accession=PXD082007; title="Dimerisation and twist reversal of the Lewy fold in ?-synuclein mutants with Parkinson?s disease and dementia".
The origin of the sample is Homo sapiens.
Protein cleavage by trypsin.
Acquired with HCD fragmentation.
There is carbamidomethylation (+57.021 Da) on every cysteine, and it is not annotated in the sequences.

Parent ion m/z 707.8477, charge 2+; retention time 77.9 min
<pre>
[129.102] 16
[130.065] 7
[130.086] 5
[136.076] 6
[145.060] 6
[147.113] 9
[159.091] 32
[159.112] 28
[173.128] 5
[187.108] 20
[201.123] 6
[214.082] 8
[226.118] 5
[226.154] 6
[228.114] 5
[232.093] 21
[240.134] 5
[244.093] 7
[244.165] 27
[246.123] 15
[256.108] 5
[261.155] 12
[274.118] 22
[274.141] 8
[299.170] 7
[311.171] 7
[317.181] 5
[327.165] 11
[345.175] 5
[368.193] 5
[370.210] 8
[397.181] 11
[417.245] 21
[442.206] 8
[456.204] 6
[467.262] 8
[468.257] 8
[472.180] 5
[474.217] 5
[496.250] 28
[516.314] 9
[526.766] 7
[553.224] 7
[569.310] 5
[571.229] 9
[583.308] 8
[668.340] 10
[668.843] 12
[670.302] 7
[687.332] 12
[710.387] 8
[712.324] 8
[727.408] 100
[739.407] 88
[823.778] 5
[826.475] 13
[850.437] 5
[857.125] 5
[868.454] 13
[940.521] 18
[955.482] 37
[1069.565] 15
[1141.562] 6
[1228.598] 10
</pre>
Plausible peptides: {"SVSWSEPGGGQVPK": 0.99}
Modified residues: none | Molecular formula: C62H95N17O21 | Calculated mass: 1413.6888 Da | Share of listed intensity explained: 43% | Bonds covered: 7 of 13 | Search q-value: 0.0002 | Protein match: Metabotropic glutamate receptor 1 (GRM1, Q13255) | Position in protein: 892-905 | Species: Homo sapiens | Order not fixed by the main ion series: S1-V2, P7-V12
Assigned peaks: 129.102 -> y(1)-H2O+, 130.086 -> y(1)-NH3+, 147.113 -> y(1)+, 159.091 -> immonium W, 159.112 -> a(2)+, 187.108 -> b(2)+, 226.154 -> y(2)-H2O+, 244.165 -> y(2)+, 274.141 -> b(3)+, 370.210 -> y(8)++, 397.181 -> internal PGGGQ, 442.206 -> b(4)-H2O+, 496.250 -> internal PGGGQV, 739.407 -> y(8)+, 850.437 -> y(9)-H2O+, 868.454 -> y(9)+, 955.482 -> y(10)+, 1141.562 -> y(11)+, 1228.598 -> y(12)+
Further peaks fit a co-eluting peptide: SGSLENVPNVGVNK/2 at m/z 707.37, with 145.060 -> b(2)+, 232.093 -> b(3)+, 261.155 -> y(2)+, 345.175 -> b(4)+, 417.245 -> y(4)+, 474.217 -> b(5)+, 516.314 -> y(5)+, 687.332 -> b(7)+, 727.408 -> y(7)+, 826.475 -> y(8)+, 940.521 -> y(9)+, 1069.565 -> y(10)+